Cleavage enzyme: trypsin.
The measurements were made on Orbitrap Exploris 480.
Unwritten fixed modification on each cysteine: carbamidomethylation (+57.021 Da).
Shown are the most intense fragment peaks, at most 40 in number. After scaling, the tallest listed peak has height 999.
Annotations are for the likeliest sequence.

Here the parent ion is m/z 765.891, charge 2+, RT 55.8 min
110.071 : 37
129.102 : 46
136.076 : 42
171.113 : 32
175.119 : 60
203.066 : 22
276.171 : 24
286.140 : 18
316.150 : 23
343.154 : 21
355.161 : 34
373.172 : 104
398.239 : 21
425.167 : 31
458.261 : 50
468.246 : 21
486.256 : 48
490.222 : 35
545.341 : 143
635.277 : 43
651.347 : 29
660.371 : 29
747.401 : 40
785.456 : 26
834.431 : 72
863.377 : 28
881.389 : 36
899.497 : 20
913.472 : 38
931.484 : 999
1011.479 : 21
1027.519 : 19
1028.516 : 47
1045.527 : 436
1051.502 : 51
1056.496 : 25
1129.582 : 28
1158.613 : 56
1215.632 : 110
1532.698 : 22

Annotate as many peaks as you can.
175.12 y_1
545.34 y_5
660.37 y_6
747.40 y_7
834.43 y_8
931.48 y_9
1045.53 y_10
1158.61 y_11
1215.63 y_12
203.07 b_2
316.15 b_3
373.17 b_4
486.26 b_5
913.47 y_9-H2O
1027.52 y_10-H2O
355.16 b_4-H2O
468.25 b_5-H2O
458.26 a_5
171.11 LG internal
286.14 DLG internal
398.24 LGLN internal

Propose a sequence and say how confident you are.
SDLGLNPSSDGTVIR
How sure: near certain, 99%

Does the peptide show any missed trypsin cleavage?
No site was missed.

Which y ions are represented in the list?
y1, y5, y6, y7, y8, y9, y10, y11 and y12.

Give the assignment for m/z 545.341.
The peak at m/z 545.341 belongs to y_5, i.e. the last 5 residues (GTVIR), charge 1+.

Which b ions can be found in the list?
b2, b3, b4 and b5.